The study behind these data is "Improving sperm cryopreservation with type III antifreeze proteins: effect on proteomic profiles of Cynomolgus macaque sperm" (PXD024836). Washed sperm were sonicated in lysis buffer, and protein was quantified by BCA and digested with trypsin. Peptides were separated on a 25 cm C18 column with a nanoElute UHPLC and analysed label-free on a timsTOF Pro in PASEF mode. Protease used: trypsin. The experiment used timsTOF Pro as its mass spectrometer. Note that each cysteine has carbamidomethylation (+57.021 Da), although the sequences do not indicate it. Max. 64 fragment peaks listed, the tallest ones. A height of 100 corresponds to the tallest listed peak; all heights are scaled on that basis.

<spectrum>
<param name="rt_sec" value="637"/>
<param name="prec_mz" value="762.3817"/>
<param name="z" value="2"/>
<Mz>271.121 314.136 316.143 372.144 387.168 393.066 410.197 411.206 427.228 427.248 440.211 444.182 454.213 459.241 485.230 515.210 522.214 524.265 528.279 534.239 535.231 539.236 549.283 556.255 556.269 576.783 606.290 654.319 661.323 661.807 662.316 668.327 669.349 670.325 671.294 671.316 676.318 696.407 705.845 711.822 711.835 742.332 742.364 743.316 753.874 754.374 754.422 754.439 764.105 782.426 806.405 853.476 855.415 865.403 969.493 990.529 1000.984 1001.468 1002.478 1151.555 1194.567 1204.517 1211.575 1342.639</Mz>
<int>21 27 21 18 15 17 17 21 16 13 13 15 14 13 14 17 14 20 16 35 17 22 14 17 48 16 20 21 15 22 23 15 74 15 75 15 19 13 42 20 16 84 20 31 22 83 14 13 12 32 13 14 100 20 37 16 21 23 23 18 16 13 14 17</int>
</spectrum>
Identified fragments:
534.239 → y4
671.294 → y5
742.332 → y6
855.415 → y7
549.283 → y9(2+)
1211.575 → y10
606.290 → y10(2+)
670.325 → y11(2+)
705.845 → y12(2+)
427.228 → b4
556.269 → b5
669.349 → b6
782.426 → b7
853.476 → b8
990.529 → b9
1194.567 → y10-17
661.323 → y11-18(2+)
661.807 → y11-17(2+)
410.197 → b4-17
539.236 → b5-17
754.439 → a7
753.874 → p-17(2+)
372.144 → int(QNE)
427.248 → int(ELIA)
485.230 → int(QNEL)
Peptide: LAQNELIAHCQAR
Match confidence: 99%
PTMs: only the fixed ones
Molecular formula: C63H106N22O20S
Monoisotopic mass: 1522.7674 Da
Error: -12.2 ppm
Bonds covered: 9 of 12
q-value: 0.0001
Measured neutral mass: 1522.749 Da
Order not fixed by the main ion series: C10-R13